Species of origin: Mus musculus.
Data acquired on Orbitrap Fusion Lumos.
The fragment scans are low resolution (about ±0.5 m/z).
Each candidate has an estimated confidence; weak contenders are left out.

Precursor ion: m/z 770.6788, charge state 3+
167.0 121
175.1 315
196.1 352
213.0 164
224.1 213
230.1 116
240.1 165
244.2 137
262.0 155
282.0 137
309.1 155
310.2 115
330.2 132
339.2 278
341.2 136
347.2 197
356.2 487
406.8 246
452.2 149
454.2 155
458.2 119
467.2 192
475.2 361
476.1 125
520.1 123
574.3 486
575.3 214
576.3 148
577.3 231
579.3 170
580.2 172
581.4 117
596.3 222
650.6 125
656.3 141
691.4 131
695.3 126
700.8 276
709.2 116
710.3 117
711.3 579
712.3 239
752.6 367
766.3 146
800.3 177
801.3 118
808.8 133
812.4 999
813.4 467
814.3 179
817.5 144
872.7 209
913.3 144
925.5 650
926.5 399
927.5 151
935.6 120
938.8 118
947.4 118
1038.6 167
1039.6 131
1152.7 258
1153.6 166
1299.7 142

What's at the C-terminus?
Residue: arginine (R).

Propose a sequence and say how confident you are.
(+42.01)-AGS(+79.97)PDQEGFFNLLTHVQGDR
Estimated confidence: 99%
Lower-ranked matches: nothing close

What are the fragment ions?
y1 175.1; b3-H3PO4 240.1; y3-NH3 330.2; y3 347.2; y6²⁺ 356.2; y7²⁺ 406.8; b5-H3PO4 452.2; y4-NH3 458.2; y4 475.2; y4 isotope 476.1; y5 574.3; y5 isotope 575.3; y11²⁺ 650.6; b13-H3PO4²⁺ 700.8; b7-H3PO4 709.2; y6 711.3; y6 isotope 712.3; y13²⁺ 752.6; b8-H3PO4 766.3; b14²⁺ 800.3; y7 812.4; y7 isotope 813.4; b9-H3PO4 913.3; y8 925.5; y8 isotope 926.5; y9 1038.6; y9 isotope 1039.6; y10 1152.7; y10 isotope 1153.6; y11 1299.7

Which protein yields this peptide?
Purkinje cell protein 2 (Pcp2, P12660), residues 2 to 21.

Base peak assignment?
m/z 812.4 is identified as y7, representing the last 7 residues (THVQGDR), charge 1+.